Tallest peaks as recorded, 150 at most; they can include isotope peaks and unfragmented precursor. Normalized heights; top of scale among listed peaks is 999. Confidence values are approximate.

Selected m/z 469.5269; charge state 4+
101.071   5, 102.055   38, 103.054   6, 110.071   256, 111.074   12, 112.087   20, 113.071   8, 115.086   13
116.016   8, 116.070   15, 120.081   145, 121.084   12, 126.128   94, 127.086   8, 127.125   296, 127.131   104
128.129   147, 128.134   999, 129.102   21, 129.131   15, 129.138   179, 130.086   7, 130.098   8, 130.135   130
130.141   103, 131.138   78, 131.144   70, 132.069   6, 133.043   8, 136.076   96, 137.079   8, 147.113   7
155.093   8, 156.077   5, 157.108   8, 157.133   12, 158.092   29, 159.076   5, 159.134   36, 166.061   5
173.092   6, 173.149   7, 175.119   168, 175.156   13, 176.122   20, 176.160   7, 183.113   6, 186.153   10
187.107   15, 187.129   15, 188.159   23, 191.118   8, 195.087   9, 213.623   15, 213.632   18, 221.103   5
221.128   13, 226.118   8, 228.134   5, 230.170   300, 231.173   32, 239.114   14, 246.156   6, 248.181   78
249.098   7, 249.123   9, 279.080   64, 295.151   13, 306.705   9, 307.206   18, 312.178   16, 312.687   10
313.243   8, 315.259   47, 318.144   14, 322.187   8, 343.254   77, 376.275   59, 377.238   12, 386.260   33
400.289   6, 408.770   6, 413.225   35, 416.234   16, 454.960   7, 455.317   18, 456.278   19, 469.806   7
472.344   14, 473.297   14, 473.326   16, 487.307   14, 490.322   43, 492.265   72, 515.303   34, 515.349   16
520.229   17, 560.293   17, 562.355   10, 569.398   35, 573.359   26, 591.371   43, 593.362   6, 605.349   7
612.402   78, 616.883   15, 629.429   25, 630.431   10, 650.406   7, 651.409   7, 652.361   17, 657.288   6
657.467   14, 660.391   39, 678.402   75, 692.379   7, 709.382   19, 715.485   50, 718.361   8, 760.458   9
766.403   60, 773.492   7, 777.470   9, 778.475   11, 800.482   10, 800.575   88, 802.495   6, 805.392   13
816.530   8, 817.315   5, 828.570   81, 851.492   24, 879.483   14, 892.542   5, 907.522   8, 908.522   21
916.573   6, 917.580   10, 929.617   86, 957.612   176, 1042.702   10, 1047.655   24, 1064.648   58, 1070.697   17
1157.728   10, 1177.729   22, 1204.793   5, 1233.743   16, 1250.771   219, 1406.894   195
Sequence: [TMT6plex]-AK[TMT6plex]GLEISGTFTHR
Reliability: confident
Mods: a TMT 6/10/11-plex tag on the N-terminus and a TMT 6/10/11-plex tag on K2
Error: +0.3 ppm
Matched intensity: 61%
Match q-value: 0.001
Protein's organism: Homo sapiens
Measured neutral mass: 1874.078 Da
Residues whose order the peaks leave open: A1-G3, G8-T9
Ions assigned: {"175.119": "y1 +R", "312.178": "y2 +H", "413.225": "y3 +T", "560.293": "y4 +F", "718.361": "y6 +GT", "805.392": "y7 +S", "715.485": "b3 +[TMT6plex]-AK[TMT6plex]G", "828.570": "b4 +L", "957.612": "b5 +E", "1070.697": "b6 +I", "1157.728": "b7 +S", "157.108": "y1-H2O", "158.092": "y1-NH3", "295.151": "y2-NH3", "800.575": "a4", "929.617": "a5", "1042.702": "a6", "102.055": "imm(E)", "110.071": "imm(H)", "112.087": "imm(R-NH3)", "120.081": "imm(F)", "230.170": "cleaved tag", "126.128": "tag reporter", "127.125": "tag reporter", "127.131": "tag reporter", "128.129": "tag reporter", "128.134": "tag reporter", "129.131": "tag reporter", "129.138": "tag reporter", "130.135": "tag reporter", "130.141": "tag reporter", "131.138": "tag reporter", "131.144": "tag reporter", "111.074": "imm(H) iso1", "121.084": "imm(F) iso1", "176.122": "y1 iso1", "231.173": "cleaved tag iso1"}

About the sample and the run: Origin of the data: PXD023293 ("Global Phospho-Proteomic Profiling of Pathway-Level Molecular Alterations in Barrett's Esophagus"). Sample source (organism): Homo sapiens. Recorded for this sample: material: esophageal biopsy; multiplexed: Barrett's esophagus, paired adjacent normal and non-Barrett's control biopsies. The digest was prepared with trypsin. Instrument = Q Exactive HF-X. The peak lists were processed by MaxQuant, which moves fragments of known charge to their 1+ m/z.